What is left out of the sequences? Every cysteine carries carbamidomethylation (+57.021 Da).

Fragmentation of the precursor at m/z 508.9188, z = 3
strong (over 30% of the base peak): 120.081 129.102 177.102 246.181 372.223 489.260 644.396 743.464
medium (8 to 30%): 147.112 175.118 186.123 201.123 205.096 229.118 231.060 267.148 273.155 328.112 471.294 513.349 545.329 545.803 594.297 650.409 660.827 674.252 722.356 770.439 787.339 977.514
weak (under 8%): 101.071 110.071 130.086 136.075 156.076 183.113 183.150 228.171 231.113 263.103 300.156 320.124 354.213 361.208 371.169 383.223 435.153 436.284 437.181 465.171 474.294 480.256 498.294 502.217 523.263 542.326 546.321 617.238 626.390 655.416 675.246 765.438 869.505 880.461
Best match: GFDDLPDDHPLKR
Est. probability: 99%
Alternatives: -
Molecular formula: C67H101N19O22
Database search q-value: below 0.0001
Peak identities: a2 (177.10); F immonium (120.08); y8^2+ (489.26); y8 (977.51); b2 (205.10); y4 (513.35); y5 (650.41); y9^2+ (545.80); y11^2+ (660.83); y1 (175.12); int PDD (328.11); b3 (320.12); H immonium (110.07); y7 (880.46); y6 (765.44); int PDDH (465.17); b4 (435.15); y6^2+ (383.22); y8-H2O^2+ (480.26)

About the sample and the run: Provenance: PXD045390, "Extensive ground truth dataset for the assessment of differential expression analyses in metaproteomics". Proteolytic enzyme: trypsin. Instrument: Orbitrap Exploris 480, HCD.